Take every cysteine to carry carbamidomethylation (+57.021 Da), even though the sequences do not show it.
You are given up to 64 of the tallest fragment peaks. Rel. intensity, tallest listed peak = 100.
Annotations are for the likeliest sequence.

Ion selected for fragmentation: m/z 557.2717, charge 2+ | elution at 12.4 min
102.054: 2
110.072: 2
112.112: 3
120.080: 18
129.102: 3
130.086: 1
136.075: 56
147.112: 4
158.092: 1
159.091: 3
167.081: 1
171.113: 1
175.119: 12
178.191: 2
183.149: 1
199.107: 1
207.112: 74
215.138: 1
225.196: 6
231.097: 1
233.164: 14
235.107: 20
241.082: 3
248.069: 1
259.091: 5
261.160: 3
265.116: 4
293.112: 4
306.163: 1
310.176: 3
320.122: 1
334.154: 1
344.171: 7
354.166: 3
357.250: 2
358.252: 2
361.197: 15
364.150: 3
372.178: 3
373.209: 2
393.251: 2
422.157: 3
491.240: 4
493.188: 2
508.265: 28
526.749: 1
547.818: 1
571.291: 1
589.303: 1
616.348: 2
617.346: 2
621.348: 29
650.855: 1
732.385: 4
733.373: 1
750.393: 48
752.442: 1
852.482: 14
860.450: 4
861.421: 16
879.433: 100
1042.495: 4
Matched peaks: 175.119 is y1 +R | 361.197 is y2 +W | 508.265 is y3 +F | 621.348 is y4 +L | 750.393 is y5 +E | 879.433 is y6 +E | 1042.495 is y7 +Y | 235.107 is b2 +AY | 364.150 is b3 +E | 493.188 is b4 +E | 158.092 is y1-NH3 | 344.171 is y2-NH3 | 491.240 is y3-NH3 | 732.385 is y5-H2O | 861.421 is y6-H2O | 207.112 is a2 | 231.097 is internal EE-CO | 233.164 is internal LF-CO | 241.082 is internal EE-H2O | 259.091 is internal EE | 261.160 is internal LF | 265.116 is internal YE-CO | 293.112 is internal YE | 334.154 is internal FW | 354.166 is internal EEL-H2O | 372.178 is internal EEL | 422.157 is internal YEE | 102.054 is immonium E | 120.080 is immonium F | 136.075 is immonium Y | 159.091 is immonium W
Candidates:
  AYEELFWR: secure, 99%
Modified residues: none
Monoisotopic mass: 1112.5291 Da
Precursor mass error: -0.2 ppm
Backbone bonds with an ion: 7 of 7
Order taken from the database: none

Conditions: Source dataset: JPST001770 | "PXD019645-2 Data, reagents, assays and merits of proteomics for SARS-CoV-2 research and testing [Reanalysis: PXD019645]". Proteolytic enzyme: trypsin. The mass spectrometer was Orbitrap Fusion Lumos.